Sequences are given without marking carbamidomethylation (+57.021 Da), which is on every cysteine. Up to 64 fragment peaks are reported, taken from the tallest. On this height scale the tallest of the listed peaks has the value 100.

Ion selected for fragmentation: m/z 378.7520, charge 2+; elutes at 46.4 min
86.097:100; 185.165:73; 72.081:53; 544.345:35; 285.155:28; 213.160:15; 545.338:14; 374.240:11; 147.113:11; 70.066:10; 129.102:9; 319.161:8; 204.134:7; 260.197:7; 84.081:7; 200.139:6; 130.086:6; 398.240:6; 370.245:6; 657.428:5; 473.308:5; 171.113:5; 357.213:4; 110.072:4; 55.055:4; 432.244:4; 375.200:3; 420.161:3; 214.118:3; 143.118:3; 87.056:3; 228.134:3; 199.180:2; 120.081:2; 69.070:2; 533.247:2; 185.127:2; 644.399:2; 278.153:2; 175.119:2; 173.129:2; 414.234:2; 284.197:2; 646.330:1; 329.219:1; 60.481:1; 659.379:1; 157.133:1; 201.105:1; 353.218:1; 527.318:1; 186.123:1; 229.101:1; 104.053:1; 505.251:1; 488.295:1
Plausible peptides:
* VIAVNIK 0.65
* VIAVNLK 0.35
The I/L forms fit the peaks equally well.
Fragment ions under the best match:
- imm(V), 72.081
- imm(K-NH3), 84.081
- imm(L/I), 86.097
- imm(N), 87.056
- y1-H2O, 129.102
- y1-NH3, 130.086
- AV-CO internal, 143.118
- y1, 147.113
- IA-CO internal, 157.133
- AV internal, 171.113
- IA internal, 185.127
- a2, 185.165
- VN-CO internal, 186.123
- NI-CO internal, 200.139
- b2, 213.160
- VN internal, 214.118
- NI internal, 228.134
- y2, 260.197
- b3, 284.197
- AVN internal, 285.155
- y6^2, 329.219
- y3-NH3, 357.213
- y3, 374.240
- IAVN internal, 398.240
- y4, 473.308
- y5-NH3, 527.318
- y5, 544.345
- y6, 657.428

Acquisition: organism=Segatella baroniae B14. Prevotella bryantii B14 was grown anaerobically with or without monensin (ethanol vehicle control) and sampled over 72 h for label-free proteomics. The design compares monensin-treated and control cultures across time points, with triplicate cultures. Sample details: strain: B14; material: cells; medium: M2-B. Digestion: trypsin. MS2 spectra: HCD, acquired on Q Exactive HF.